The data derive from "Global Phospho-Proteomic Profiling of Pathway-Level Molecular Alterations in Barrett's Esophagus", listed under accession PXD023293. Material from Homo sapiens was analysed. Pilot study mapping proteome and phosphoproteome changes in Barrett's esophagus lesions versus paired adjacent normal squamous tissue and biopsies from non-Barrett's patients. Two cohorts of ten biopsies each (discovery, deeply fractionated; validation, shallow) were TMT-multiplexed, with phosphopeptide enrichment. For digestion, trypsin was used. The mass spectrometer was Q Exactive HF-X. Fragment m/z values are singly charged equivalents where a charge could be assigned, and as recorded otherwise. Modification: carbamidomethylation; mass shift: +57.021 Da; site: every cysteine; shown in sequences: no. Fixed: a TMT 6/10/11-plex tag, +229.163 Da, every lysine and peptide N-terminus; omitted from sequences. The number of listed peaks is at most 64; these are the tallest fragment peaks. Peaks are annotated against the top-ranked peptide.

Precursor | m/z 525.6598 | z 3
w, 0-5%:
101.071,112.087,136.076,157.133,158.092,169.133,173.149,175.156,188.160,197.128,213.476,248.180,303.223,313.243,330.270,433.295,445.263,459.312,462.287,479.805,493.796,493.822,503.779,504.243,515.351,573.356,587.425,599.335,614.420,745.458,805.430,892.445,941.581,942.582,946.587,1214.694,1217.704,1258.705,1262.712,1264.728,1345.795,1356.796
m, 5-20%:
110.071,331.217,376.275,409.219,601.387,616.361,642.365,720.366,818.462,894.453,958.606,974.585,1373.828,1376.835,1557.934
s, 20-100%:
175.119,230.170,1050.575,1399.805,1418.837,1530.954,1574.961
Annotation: none
Candidates: unidentified
Neutral mass: 1573.958 Da